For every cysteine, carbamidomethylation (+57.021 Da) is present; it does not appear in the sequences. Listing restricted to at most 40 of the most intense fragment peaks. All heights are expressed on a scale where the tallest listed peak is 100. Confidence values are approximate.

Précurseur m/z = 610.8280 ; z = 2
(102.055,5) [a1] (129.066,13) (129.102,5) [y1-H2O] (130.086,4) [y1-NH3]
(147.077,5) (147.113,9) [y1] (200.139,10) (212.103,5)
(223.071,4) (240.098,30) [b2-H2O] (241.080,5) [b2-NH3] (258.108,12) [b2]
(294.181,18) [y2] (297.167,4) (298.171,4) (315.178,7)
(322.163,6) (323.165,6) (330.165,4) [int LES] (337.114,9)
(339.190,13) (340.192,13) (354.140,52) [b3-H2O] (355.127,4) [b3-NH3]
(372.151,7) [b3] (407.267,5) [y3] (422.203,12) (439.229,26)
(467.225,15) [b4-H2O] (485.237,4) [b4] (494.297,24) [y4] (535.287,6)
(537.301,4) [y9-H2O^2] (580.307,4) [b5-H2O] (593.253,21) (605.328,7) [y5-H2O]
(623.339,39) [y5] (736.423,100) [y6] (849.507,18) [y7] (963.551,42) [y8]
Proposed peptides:
- EQNILESLFK: 0.99
Modified residues: none; Precursor mass error: -2.8 ppm; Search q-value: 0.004; Measured neutral mass: 1219.641 Da; Cleavage: one end was not made by the enzyme; Order not fixed by the main ion series: E1-Q2

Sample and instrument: Recorded for this sample: run type: standard; material: synthetic tryptic peptide pool. Fragmentation was carried out by HCD, with Orbitrap Fusion ETD as the instrument. The peptides are synthetic standards.